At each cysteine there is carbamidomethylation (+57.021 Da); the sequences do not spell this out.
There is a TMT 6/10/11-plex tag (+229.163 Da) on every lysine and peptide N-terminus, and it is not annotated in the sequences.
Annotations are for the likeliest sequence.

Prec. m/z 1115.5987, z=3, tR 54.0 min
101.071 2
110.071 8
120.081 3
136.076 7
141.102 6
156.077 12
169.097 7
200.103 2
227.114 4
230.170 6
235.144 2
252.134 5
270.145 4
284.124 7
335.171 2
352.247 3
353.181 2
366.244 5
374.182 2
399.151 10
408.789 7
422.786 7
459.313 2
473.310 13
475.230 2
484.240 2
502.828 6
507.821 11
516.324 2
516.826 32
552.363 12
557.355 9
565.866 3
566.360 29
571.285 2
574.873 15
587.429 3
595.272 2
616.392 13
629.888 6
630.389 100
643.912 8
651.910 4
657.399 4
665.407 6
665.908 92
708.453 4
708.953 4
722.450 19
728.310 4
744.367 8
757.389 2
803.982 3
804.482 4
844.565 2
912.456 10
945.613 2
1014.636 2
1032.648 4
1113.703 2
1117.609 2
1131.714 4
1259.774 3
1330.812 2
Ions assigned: b8++ 630.389; b9++ 665.908; b6++ 516.826; b7++ 566.360; b10++ 722.450; b5++ 473.310; y1 156.077; b6-H2O++ 507.821; y9 912.456; int PADD 399.151; b7-H2O++ 557.355; y7 744.367; H immonium 110.071; Y immonium 136.076; int PAD 284.124; int PA 169.097; b4++ 422.786; int PA-CO 141.102; tag ion 230.170; int PAT-H2O 252.134; b3++ 366.244; b7 1131.714; y2 227.114; b11++ 13C 804.482; b9-NH3++ 657.399; b6 1032.648; int PAT 270.145; b11++ 803.982; b1 587.429; b8 1259.774; F immonium 120.081; y3 374.182; y4 475.230; int QA 200.103; b7-H2O 1113.703; b4 844.565; b6-H2O 1014.636; b5 945.613; b9 1330.812; Q immonium 101.071
Sequences that fit:
1) KGSITSVQAIYVPADDLTDPAPATTFAH, probability 0.99
Modified residues: only the fixed ones | Chemical formula: C145[13C]8H240N34[15N]2O47 | Source protein: ATP synthase F(1) complex catalytic subunit beta, mitochondrial (Atp5f1b, P56480) | Species: Mus musculus | Precursor neutral mass: 3343.774 Da | Specificity: one end was not made by the enzyme | Stretches of unproven order: G2-S3, V12-D19, P20-A21, P22-T24

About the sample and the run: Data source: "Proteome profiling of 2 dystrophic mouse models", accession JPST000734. The sample material stems from Mus musculus. The sample: strain: C57BL/6 background; material: tibialis anterior muscle; health: mixed: healthy and Duchenne muscular dystrophy models; multiplexed genotypes: wild type, mdx, mdx52 (3 mice each); fraction: IEF fraction 51. Cleaved with trypsin. Fragmentation: HCD; instrument: Q Exactive.